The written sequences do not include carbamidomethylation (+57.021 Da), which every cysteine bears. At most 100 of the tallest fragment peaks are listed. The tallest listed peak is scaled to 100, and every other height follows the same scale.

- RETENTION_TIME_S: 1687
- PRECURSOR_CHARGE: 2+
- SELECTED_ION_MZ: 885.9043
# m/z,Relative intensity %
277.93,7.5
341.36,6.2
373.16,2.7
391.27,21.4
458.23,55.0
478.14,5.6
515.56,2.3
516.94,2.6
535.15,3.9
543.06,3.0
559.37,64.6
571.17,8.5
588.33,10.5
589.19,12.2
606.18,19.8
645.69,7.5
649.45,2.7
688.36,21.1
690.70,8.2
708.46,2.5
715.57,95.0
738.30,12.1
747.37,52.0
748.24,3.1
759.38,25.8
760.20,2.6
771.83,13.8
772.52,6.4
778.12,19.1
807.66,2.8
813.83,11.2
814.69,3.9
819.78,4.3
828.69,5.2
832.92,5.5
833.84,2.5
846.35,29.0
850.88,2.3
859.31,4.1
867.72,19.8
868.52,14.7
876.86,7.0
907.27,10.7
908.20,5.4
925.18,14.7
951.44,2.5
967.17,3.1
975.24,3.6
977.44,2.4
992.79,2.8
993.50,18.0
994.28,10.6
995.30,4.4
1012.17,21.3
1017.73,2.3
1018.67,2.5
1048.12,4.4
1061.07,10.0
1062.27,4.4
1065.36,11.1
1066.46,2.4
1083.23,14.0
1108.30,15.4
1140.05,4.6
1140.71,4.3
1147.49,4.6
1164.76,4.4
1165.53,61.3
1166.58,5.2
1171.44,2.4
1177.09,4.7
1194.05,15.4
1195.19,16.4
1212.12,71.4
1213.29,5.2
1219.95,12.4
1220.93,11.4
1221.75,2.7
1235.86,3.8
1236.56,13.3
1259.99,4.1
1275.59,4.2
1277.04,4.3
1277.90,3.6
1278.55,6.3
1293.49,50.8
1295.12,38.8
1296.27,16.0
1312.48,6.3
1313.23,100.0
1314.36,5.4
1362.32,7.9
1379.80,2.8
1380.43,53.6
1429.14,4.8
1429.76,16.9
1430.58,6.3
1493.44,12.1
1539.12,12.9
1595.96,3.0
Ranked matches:
#1 NYLSGAGDFSAETPEGR (99%)
PTMs: none
Monoisotopic mass: 1769.7857 Da
Protein: Transketolase (Amuc_0530, B2UNZ8)
Order taken from the database: N1-Y2, P14-R17
Fragment assignments:
ion	m/z
y(4)+	458.23
y(5)+	559.37
y(6)+	688.36
y(7)+	759.38
y(8)+	846.35
y(9)+	993.50
y(10)+	1108.30
y(11)+	1165.53
y(12)+	1236.56
y(13)+	1293.49
y(14)+	1380.43
y(14)++	690.70
y(15)+	1493.44
y(15)++	747.37
b(2)+	277.93
b(3)+	391.27
b(4)+	478.14
b(5)+	535.15
b(6)+	606.18
b(8)+	778.12
b(9)+	925.18
b(10)+	1012.17
b(11)+	1083.23
b(13)+	1313.23
y(11)-H2O+	1147.49
y(13)-H2O+	1275.59
y(15)-H2O++	738.30
b(3)-H2O+	373.16
b(6)-H2O+	588.33
b(6)-NH3+	589.19
b(9)-H2O+	907.27
b(11)-H2O+	1065.36
precursor-H2O++	876.86
y(11)+ iso1	1166.58
b(13)+ iso1	1314.36

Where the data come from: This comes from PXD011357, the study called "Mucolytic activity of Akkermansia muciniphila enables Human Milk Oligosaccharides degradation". The sample analysed here came from Akkermansia muciniphila ATCC BAA-835. Recorded for this sample: strain: Muc T (ATCC BAA-835); material: cells; genotype: wild type; medium: basal medium with 0.5% purified mucin; time: 15 h. For digestion, trypsin was used. Instrument used: LTQ Orbitrap. Fragmentation used: CID. Fragments were measured at unit resolution, so match them within 0.5 m/z.